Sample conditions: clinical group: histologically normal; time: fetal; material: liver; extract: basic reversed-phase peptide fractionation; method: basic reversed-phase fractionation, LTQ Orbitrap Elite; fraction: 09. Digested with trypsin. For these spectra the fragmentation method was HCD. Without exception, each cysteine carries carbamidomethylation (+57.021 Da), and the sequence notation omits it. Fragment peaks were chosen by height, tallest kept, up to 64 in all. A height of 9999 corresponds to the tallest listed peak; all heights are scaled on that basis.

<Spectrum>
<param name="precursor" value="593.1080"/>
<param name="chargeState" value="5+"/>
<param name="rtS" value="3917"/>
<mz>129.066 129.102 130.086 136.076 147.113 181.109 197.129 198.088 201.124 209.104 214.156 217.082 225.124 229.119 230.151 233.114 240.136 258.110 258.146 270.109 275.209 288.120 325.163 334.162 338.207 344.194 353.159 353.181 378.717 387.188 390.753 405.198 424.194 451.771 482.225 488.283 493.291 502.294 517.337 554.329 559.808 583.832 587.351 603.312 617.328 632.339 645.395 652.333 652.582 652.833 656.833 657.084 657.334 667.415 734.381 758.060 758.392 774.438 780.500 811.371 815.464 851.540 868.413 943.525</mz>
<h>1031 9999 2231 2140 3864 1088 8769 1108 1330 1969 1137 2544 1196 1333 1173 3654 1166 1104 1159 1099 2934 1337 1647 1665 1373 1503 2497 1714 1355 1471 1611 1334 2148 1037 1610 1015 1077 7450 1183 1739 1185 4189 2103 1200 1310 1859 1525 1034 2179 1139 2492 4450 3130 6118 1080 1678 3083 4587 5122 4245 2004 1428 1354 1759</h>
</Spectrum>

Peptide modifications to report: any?
Yes. Modification entry: cyclisation to pyroglutamate on the N-terminus.

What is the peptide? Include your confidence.
[Gln->pyro-Glu]-QLLGSAHAVEVFHREADDTKEQIEKK (0.99)

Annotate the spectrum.
y1 147.113
y2 275.209
y4 517.337
y5 645.395
y6 774.438
y7^2 451.771
y8^2 502.294
y9^2 559.808
y18^3 734.381
y19^3 758.060
b2 225.124
b3 338.207
y1-H2O 129.102
y1-NH3 130.086
y6-H2O^2 378.717
y8-H2O^2 493.291
a2 197.129
int(LGS-H2O) 240.136
int(LGS) 258.146
int(GSAH) 353.159
y19^3 13C 758.392

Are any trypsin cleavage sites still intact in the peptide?
3 missed, following R14, K20 and K25.

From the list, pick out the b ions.
b2 and b3.

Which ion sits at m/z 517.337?
Assignment for m/z 517.337: y4, i.e. the last 4 residues (IEKK), charge 1+.